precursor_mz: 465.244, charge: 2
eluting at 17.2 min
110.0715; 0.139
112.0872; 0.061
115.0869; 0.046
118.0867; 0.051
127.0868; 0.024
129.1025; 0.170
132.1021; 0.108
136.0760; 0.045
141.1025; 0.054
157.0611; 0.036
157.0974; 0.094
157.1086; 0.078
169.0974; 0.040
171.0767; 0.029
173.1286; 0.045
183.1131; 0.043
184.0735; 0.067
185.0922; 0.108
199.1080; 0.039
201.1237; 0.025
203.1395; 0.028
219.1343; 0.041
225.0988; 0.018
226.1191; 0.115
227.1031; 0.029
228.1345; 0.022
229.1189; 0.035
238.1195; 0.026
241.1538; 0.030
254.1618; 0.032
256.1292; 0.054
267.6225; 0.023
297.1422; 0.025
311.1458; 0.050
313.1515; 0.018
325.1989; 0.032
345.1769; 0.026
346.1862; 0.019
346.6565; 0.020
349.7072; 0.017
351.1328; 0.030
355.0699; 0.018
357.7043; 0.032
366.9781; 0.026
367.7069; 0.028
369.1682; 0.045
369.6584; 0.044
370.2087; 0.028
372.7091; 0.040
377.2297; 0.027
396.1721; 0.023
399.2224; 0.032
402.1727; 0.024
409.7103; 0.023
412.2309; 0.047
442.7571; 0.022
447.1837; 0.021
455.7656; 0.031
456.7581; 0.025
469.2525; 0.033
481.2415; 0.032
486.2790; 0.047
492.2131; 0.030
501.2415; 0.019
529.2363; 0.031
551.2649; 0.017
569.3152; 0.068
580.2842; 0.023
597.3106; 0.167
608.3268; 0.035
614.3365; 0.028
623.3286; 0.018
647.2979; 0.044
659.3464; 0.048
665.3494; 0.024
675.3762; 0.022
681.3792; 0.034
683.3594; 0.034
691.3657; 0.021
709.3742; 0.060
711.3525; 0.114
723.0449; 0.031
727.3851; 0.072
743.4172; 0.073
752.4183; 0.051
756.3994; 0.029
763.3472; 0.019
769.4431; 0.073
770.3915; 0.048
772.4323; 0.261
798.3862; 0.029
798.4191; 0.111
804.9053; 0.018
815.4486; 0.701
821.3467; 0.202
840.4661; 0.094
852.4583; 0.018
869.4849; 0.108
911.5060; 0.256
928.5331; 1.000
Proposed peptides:
1) RPASGQNSI, probability 90%
Formula: C37H64N14O14
Theoretical neutral mass: 928.4726 Da
Protein: Serine/threonine-protein kinase Nek1 (NEK1, Q96PY6)
Position in protein: 292-300
What each peak is: 112.0872 is imm. R-NH3, 132.1021 is y1, 201.1237 is y2-H2O, 219.1343 is y2, 254.1618 is b2, 325.1989 is b3, 412.2309 is b4, 469.2525 is b5, 569.3152 is a6, 580.2842 is b6-NH3, 597.3106 is b6, 683.3594 is a7, 711.3525 is b7, 770.3915 is a8, 798.3862 is b8

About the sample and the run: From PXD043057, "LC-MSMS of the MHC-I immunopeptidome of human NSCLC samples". The sample was taken from Homo sapiens. Conditions of this sample: material: lung tumor tissue; clinical group: non-small cell lung carcinoma; extract: MHC class I immunoprecipitation (W6/32), eluted peptides. No protease was added before measurement. The mass spectrometer used for acquisition was orbitrap.